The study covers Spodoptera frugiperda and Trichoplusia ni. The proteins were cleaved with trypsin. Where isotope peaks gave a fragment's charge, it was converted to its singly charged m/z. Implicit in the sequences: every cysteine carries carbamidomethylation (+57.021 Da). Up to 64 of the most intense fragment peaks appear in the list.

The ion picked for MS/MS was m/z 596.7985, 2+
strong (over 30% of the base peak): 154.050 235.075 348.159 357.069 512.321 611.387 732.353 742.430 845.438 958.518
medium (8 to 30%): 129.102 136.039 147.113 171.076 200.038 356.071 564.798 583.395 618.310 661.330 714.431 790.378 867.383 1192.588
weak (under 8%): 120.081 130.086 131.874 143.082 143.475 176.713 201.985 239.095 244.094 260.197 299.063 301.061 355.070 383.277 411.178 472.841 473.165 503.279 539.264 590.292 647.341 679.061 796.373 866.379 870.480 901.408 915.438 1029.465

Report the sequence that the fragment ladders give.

A precursor at m/z 596.7985 with charge 2+ means a neutral mass of 1191.582 Da.

Reading from the C-terminal end, the y series starts at water plus a proton (19.018):
y1 147.113: +128.095 = K
y2 260.197: +113.084 = L/I
y4 503.279: +243.082 = a gap that could be D + Q, or E + N, or G + W
y5 618.310: +115.031 = D
y6 732.353: +114.043 = N
y7 845.438: +113.085 = L/I
y8 958.518: +113.080 = L/I
Intact peptide (MH+) less the final y ion: 234.07 = a gap that could be M(+15.99) + S

b series, read from the N-terminus, beginning at a proton (1.007):
b2 235.075: +234.068 = a gap that could be M(+15.99) + S
b3 348.159: +113.084 = L/I

What the steps support is [gap 234.068]LLND[gap 243.082]LK; they leave the rest open. L = Leu or Ile.

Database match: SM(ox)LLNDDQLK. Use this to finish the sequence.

- SM(ox): calculated 234.067, observed 234.068
- DQ: calculated 243.086, observed 243.082
Total: 1191.581 Da calculated, 1191.582 Da from the precursor.

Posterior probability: 99%
Marked peaks:
m/z 129.102: y1-H2O
m/z 130.086: y1-NH3
m/z 147.113: y1
m/z 171.076: b2-CH4SO
m/z 235.075: b2
m/z 244.094: DQ internal
m/z 260.197: y2
m/z 348.159: b3
m/z 473.165: NDDQ internal
m/z 503.279: y4
m/z 564.798: precursor-CH4SO++
m/z 618.310: y5
m/z 732.353: y6
m/z 845.438: y7
m/z 958.518: y8
m/z 1029.465: b9-NH3
m/z 1192.588: precursor